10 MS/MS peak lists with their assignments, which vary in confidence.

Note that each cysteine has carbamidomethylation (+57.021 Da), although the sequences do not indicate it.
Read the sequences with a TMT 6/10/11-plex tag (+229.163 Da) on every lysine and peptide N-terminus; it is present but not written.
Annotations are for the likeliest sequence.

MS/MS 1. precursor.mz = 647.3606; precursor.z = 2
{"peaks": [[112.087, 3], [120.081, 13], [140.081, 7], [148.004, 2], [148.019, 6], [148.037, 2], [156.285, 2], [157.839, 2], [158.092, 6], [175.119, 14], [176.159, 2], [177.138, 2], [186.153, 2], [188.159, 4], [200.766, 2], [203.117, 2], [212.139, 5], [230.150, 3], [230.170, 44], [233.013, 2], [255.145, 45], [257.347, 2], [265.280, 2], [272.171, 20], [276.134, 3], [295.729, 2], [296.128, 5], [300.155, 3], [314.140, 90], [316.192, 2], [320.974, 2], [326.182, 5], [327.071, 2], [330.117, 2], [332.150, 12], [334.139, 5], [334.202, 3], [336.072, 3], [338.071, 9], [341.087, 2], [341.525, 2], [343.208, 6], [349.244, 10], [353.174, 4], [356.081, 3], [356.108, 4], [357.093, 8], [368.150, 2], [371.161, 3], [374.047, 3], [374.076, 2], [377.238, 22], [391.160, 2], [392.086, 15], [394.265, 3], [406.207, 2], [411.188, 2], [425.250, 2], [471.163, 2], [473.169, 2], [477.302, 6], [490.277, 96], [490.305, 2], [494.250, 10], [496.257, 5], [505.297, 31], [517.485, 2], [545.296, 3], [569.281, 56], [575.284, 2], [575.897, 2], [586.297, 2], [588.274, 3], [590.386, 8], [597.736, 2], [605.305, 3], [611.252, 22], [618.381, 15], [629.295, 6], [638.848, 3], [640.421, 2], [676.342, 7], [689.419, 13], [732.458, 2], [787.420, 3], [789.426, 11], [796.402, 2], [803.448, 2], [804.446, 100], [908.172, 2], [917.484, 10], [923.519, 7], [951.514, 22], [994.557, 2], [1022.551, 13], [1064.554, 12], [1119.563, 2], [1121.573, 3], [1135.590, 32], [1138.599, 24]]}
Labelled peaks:
112.087 → R-NH3 immonium
120.081 → F immonium
158.092 → y1-NH3
175.119 → y1
230.170 → tag ion
255.145 → y2-NH3
272.171 → y2
300.155 → internal LAN(+0.98)
326.182 → y3-NH3
334.139 → internal AN(+0.98)F
343.208 → y3
349.244 → a1
377.238 → b1
477.302 → a2
490.277 → y4
505.297 → b2
588.274 → y5-NH3
590.386 → a3
605.305 → y5
618.381 → b3
638.848 → p-NH3²⁺
676.342 → y6
689.419 → b4
787.420 → b5-NH3
789.426 → y7
804.446 → b5
917.484 → y8
923.519 → a6
951.514 → b6
994.557 → a7
1022.551 → b7
Peptide call: FQLAN(+0.98)FAPR - confident
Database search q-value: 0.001
Order not shown by the fragments: none

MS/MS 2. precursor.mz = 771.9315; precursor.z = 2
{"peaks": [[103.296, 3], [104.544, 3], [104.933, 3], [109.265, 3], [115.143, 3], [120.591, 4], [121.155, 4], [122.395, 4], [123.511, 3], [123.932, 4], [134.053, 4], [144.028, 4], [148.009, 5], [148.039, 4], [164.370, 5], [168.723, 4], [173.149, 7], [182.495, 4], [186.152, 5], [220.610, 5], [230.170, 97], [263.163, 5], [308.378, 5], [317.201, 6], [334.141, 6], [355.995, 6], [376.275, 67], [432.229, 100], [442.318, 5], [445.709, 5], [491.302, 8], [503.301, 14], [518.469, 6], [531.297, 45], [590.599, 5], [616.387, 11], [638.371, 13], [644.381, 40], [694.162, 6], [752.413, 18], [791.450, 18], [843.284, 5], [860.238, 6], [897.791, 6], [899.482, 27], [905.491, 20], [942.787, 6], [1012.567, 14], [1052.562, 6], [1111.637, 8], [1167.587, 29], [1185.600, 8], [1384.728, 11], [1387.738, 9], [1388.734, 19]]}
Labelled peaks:
230.170 → tag ion
317.201 → b1
376.275 → y1
432.229 → b2
491.302 → y2
503.301 → a3
531.297 → b3
616.387 → a4
638.371 → y3
644.381 → b4
752.413 → y4
791.450 → b5
899.482 → y5
905.491 → b6
1012.567 → y6
1052.562 → b7
1111.637 → y7
1167.587 → b8
Peptide call: SDVLFNFN(+0.98)K - confident
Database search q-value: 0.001
Order not shown by the fragments: none

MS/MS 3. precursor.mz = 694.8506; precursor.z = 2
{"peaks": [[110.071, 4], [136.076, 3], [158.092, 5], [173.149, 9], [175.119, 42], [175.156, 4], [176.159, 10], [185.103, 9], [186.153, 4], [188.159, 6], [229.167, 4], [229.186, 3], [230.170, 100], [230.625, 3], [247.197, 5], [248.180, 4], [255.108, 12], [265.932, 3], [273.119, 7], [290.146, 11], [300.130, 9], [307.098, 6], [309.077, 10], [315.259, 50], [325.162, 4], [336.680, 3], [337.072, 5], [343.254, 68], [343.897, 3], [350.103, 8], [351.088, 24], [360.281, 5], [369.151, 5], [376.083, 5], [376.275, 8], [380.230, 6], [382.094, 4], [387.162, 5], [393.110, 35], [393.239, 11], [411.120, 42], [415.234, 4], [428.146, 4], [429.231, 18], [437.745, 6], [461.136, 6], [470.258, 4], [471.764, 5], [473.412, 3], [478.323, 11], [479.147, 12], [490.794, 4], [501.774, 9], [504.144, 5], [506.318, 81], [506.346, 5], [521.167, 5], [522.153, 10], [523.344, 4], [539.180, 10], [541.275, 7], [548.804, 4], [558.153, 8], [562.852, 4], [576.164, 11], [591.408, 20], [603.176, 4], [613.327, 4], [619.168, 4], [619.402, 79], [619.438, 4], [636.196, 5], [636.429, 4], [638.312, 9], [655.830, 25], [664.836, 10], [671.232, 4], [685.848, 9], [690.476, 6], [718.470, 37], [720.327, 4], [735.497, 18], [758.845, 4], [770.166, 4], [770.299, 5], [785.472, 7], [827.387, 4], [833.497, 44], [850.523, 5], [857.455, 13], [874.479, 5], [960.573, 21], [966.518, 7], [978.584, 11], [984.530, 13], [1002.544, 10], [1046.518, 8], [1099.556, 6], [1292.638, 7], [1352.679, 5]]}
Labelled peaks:
136.076 → Y immonium
158.092 → y1-NH3
175.119 → y1
230.170 → tag ion
273.119 → y2-NH3
290.146 → y2
315.259 → a1
343.254 → b1
382.094 → internal D(+23.96)QN
387.162 → y3-NH3
478.323 → a2
506.318 → b2
591.408 → a3
619.402 → b3
671.232 → y5
685.848 → p-H2O²⁺
690.476 → a4
718.470 → b4
770.299 → y6
857.455 → b5
1099.556 → b7
Peptide call: IYLVDQNDR with an aluminium ion in place of three protons (+23.958 Da); the site is not settled - probable

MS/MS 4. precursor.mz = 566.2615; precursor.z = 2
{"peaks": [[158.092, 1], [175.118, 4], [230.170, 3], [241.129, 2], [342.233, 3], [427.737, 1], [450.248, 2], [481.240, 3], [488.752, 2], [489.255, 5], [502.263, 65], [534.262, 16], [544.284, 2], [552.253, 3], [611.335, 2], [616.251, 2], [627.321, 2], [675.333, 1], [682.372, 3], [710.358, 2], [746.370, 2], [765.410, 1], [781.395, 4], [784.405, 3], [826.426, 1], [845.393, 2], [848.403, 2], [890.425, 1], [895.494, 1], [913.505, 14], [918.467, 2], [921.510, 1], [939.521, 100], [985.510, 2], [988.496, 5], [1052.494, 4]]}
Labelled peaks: -
Peptide call: no confident match

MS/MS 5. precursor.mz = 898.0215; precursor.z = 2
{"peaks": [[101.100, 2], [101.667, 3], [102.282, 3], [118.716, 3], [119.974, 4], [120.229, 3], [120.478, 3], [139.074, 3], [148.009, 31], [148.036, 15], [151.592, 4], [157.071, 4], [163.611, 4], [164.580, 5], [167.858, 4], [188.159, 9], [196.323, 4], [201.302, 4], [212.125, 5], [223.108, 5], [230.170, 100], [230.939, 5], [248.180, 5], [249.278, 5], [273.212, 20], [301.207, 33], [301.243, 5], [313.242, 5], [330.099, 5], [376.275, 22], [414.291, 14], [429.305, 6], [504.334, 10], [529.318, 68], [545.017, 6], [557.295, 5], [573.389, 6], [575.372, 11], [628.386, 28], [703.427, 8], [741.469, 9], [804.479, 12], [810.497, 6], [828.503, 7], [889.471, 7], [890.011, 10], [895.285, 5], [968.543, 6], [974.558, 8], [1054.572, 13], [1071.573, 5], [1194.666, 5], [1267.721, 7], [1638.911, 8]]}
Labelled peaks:
230.170 → tag ion
273.212 → a1
301.207 → b1
376.275 → y1
414.291 → b2
504.334 → y2
529.318 → b3
575.372 → y3
628.386 → b4
703.427 → y4
741.469 → b5
804.479 → y5
810.497 → b6-H2O
828.503 → b6
1054.572 → y7
Peptide call: AIDVLSYTQAQK - confident
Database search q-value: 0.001
Cleavage: one end was not made by the enzyme
Order not shown by the fragments: none

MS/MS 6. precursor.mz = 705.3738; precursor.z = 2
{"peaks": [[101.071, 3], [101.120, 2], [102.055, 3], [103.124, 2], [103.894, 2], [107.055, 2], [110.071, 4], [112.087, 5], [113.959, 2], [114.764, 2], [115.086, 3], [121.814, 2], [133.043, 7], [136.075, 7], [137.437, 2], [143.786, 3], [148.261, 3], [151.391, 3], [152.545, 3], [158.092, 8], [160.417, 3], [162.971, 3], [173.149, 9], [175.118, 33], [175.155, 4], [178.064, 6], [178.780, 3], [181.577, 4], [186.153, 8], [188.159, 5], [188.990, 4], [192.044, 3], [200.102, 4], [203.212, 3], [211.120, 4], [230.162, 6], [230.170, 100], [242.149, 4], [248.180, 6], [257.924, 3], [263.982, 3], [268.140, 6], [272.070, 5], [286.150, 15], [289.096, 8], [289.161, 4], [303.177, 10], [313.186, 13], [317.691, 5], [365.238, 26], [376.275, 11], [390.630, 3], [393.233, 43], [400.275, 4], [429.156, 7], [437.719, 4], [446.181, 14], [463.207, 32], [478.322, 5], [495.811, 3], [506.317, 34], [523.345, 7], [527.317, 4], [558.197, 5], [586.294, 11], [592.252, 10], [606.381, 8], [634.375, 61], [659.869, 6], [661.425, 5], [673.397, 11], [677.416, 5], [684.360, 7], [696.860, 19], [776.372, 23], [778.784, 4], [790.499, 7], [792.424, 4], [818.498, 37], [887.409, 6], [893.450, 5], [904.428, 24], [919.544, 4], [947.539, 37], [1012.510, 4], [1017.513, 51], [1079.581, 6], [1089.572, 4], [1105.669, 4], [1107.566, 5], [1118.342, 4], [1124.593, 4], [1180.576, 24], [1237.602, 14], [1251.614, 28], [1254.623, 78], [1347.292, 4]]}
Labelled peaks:
101.071 → Q immonium
102.055 → E immonium
112.087 → R-NH3 immonium
133.043 → C(cam) immonium
136.075 → Y immonium
158.092 → y1-NH3
175.118 → y1
200.102 → internal QA
230.170 → tag ion
242.149 → internal LQ
286.150 → y2-NH3
289.096 → internal CQ
303.177 → y2
313.186 → internal LQA
365.238 → a1
393.233 → b1
446.181 → y3-NH3
463.207 → y3
478.322 → a2
506.317 → b2
592.252 → y4
606.381 → a3
634.375 → b3
696.860 → p-NH3²⁺
776.372 → y6
790.499 → a5
818.498 → b5
887.409 → y7-NH3
904.428 → y7
919.544 → a6
947.539 → b6
1017.513 → y8
1079.581 → a7
1107.566 → b7
Peptide call: YLQALECQR - confident
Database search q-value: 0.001
Cleavage: one end was not made by the enzyme
Order not shown by the fragments: A4-L5

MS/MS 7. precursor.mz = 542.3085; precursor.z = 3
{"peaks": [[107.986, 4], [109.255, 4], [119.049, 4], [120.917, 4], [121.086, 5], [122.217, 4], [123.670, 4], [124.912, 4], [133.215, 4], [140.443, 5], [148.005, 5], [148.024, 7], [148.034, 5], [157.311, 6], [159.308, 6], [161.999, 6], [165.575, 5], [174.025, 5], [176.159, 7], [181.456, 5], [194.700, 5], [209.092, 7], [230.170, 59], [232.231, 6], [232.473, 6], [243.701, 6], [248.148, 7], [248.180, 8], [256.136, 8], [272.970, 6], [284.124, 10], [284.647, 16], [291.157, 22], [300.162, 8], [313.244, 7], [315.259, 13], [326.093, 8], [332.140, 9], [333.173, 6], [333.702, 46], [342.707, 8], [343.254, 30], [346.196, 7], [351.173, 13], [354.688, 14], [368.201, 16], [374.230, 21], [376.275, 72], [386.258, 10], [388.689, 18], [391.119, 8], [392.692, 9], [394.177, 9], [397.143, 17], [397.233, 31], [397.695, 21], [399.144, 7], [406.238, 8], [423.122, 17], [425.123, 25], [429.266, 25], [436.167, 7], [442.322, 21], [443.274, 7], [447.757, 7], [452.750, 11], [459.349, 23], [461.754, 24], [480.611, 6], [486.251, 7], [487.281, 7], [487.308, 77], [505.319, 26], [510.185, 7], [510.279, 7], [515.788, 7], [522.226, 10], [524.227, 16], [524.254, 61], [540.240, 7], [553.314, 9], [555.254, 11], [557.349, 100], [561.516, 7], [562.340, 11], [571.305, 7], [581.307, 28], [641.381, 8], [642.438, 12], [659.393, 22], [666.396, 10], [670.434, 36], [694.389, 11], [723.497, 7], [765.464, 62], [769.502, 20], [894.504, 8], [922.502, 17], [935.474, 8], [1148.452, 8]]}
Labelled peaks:
230.170 → tag ion
315.259 → a1
343.254 → b1
376.275 → y1
442.322 → b2
487.308 → y2-H2O
505.319 → y2
553.314 → a3
581.307 → b3
666.396 → a4
694.389 → b4
894.504 → a6
922.502 → b6
Peptide call: LVDIVEPTEK + an aluminium ion in place of three protons (+23.958 Da) (site open) - probable

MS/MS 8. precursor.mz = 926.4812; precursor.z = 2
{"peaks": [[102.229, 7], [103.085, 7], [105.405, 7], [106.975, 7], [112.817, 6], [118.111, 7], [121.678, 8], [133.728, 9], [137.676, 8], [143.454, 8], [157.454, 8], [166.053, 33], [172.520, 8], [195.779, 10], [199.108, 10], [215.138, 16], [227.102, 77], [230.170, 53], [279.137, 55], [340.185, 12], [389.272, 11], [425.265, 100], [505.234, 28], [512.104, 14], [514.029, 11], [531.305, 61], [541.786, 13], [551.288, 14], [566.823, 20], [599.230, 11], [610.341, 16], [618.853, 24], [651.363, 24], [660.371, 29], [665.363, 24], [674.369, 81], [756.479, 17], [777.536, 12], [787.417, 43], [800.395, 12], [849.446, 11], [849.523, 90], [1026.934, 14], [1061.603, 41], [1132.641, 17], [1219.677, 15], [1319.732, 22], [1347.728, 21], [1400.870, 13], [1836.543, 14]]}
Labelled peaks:
166.053 → y1
199.108 → internal PE-CO
215.138 → y2-CH4SO
227.102 → internal PE
230.170 → tag ion
279.137 → y2
340.185 → internal PEI
505.234 → y4
566.823 → b6²⁺
610.341 → b7²⁺
665.363 → b8-H2O²⁺
674.369 → b8²⁺
787.417 → b10²⁺
849.523 → b3
1061.603 → b5
1132.641 → b6
1219.677 → b7
1319.732 → a8
1347.728 → b8
Peptide call: FKDPDASQPEIM(+15.99) - confident
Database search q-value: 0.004
Cleavage: one end was not made by the enzyme
Order not shown by the fragments: F1-D3, P4-D5, P9-E10

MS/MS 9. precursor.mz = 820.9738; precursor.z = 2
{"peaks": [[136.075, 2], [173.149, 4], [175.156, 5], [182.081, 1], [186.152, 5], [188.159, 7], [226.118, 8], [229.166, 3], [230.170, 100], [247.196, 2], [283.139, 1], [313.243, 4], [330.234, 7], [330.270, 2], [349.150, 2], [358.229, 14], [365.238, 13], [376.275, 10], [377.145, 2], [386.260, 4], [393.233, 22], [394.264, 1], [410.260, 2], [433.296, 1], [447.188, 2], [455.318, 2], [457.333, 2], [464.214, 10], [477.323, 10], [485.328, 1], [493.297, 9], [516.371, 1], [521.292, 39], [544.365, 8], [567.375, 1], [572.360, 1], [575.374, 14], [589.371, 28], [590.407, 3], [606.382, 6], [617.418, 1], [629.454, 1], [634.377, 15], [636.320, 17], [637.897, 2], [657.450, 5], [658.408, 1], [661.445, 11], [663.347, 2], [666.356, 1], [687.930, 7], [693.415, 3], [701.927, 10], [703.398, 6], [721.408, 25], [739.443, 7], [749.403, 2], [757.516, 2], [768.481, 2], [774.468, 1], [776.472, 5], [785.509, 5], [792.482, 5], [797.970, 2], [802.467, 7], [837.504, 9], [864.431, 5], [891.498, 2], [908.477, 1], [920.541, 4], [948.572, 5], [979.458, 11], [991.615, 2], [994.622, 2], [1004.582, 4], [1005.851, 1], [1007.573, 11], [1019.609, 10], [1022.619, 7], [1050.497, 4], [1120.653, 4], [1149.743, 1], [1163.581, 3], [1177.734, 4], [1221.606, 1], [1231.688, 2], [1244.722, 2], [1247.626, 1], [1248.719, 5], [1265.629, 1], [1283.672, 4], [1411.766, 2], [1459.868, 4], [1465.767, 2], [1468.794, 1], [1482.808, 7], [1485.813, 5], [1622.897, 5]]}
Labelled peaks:
136.075 → Y immonium
182.081 → y1
230.170 → tag ion
283.139 → internal PQG
349.150 → y3-H2O
365.238 → a1
393.233 → b1
447.188 → y4-NH3
464.214 → y4
493.297 → a2
521.292 → b2
544.365 → internal SVK
589.371 → b6²⁺
606.382 → a3
634.377 → b3
637.897 → b7²⁺
657.450 → internal ISVK
693.415 → b8-NH3²⁺
701.927 → b8²⁺
703.398 → b4-H2O
721.408 → b4
802.467 → b5-H2O
920.541 → y6
1007.573 → y7
1120.653 → y8
1149.743 → a6
1177.734 → b6
1231.688 → y9-NH3
1248.719 → y9
1459.868 → b9
Peptide call: YQISVKPQGY - confident
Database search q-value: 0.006
Cleavage: one end was not made by the enzyme
Order not shown by the fragments: V5-K6

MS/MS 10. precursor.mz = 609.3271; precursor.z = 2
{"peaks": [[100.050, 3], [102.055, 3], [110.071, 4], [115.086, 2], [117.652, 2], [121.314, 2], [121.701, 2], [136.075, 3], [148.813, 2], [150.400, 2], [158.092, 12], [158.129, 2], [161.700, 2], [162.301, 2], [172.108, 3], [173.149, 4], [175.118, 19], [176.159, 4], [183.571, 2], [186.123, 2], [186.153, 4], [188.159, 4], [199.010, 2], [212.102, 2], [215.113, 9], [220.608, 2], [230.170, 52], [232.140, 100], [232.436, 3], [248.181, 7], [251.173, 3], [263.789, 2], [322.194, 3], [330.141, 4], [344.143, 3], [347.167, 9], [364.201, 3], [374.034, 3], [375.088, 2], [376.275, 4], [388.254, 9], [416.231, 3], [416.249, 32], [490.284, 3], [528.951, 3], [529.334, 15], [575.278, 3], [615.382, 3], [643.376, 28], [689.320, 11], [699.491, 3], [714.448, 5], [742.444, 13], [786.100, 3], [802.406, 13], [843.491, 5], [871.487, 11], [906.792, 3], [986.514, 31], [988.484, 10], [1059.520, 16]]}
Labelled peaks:
102.055 → E immonium
158.092 → y1-NH3
175.118 → y1
215.113 → y2-NH3
230.170 → tag ion
232.140 → y2
330.141 → y3-NH3
344.143 → internal VED
347.167 → y3
388.254 → a1
416.249 → b1
529.334 → b2
575.278 → y5
615.382 → a3
643.376 → b3
689.320 → y6
714.448 → a4
742.444 → b4
802.406 → y7
843.491 → a5
871.487 → b5
986.514 → b6
Peptide call: WINVEDGR - confident
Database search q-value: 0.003
Cleavage: one end was not made by the enzyme
Order not shown by the fragments: none

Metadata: Enzymatic digestion was performed using trypsin. Source instrument: Orbitrap Fusion Lumos.